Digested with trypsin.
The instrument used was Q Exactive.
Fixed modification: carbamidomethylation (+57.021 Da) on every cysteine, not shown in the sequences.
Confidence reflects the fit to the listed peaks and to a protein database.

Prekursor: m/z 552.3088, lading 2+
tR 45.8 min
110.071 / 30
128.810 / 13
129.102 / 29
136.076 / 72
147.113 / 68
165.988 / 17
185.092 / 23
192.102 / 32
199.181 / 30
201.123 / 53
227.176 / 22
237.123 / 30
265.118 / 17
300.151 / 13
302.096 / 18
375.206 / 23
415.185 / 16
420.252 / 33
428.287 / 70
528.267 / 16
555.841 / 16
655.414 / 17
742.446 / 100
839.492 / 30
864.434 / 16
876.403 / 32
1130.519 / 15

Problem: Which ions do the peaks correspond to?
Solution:
y1-H2O 129.102
Imm-Y 136.076
y1 147.113
internal-PS 185.092
a2 237.123
b2 265.118
y9(2+) 420.252
y4 428.287
y7 655.414
y8 742.446
y9 839.492

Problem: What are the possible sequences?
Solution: YTPSGGLPALK
How sure: 99%
Close rivals: none in contention

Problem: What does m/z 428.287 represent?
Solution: m/z 428.287: y4, the last 4 residues (PALK), charge 1+.

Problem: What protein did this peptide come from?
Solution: Aminotransferase (PV946_01140, A0AAP4DGN8), residues 63 to 73; number of other genes with the same peptide: 1.